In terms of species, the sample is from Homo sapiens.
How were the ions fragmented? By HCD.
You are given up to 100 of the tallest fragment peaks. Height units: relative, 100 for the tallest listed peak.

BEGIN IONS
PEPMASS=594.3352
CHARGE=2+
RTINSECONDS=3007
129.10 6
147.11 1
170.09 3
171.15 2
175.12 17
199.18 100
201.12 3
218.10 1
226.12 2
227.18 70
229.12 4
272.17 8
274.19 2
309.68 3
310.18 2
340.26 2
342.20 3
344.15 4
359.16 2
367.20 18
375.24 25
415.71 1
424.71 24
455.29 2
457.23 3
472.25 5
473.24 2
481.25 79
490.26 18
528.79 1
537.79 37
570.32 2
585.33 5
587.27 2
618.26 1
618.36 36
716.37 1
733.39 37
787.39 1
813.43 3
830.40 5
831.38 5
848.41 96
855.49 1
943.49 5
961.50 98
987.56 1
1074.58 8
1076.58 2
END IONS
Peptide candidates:
1) LLIDDKDTVR | very high
Calculated mass: 1186.6558 Da | Mass error: +0.1 ppm | Share of listed intensity explained: 94% | Bond coverage: 9 of 9 | Protein match: 5'(3')-deoxyribonucleotidase, cytosolic type (NT5C, Q8TCD5) | Location: 141-150 | Species: Homo sapiens
Fragment ions: 175.12 (y1); 199.18 (a2); 201.12 (int TV); 227.18 (b2); 229.12 (int ID); 274.19 (y2); 309.68 (y5^2+); 340.26 (b3); 342.20 (int LID); 344.15 (int IDD); 359.16 (int DDK); 367.20 (y6^2+); 375.24 (y3); 415.71 (y7-H2O^2+); 424.71 (y7^2+); 455.29 (b4); 457.23 (int LIDD); 472.25 (y4-H2O); 473.24 (y4-NH3); 481.25 (y8^2+); 490.26 (y4); 528.79 (y9-H2O^2+); 537.79 (y9^2+); 585.33 (p-H2O^2+); 618.36 (y5); 733.39 (y6); 813.43 (b7); 830.40 (y7-H2O); 848.41 (y7); 943.49 (y8-H2O); 961.50 (y8); 1074.58 (y9)